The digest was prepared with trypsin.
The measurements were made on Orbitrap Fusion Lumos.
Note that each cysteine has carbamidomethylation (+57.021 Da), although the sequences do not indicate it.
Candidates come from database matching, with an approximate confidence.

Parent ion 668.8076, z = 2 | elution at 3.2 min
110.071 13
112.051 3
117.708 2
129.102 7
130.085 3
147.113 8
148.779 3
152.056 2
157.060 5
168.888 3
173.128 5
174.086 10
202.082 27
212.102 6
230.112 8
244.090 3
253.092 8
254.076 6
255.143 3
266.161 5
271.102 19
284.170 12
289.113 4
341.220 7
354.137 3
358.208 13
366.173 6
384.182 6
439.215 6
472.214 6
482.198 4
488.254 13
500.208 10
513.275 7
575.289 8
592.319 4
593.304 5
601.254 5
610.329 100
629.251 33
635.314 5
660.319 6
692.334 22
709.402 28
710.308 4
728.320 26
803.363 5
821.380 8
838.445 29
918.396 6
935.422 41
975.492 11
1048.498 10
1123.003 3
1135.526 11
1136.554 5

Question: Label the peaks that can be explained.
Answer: 147.113 y1 +K; 284.170 y2 +H; 635.314 y5 +STY; 692.334 y6 +G; 821.380 y7 +E; 935.422 y8 +N; 1048.498 y9 +I; 1135.526 y10 +S; 202.082 b2 +NS; 289.113 b3 +S; 129.102 y1-H2O; 130.085 y1-NH3; 266.161 y2-H2O; 803.363 y7-H2O; 918.396 y8-NH3; 271.102 b3-H2O; 384.182 b4-H2O; 174.086 a2; 110.071 imm H

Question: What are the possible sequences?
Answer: NSSINEGSTYHK
Estimated confidence: near certain
Other possibilities: none found

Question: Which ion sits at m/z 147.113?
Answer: The peak at m/z 147.113 is assigned to y1, which represents the last residue (K), charge 1+.

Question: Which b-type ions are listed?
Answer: b2 and b3.

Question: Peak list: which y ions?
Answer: y1, y2, y5, y6, y7, y8, y9 and y10.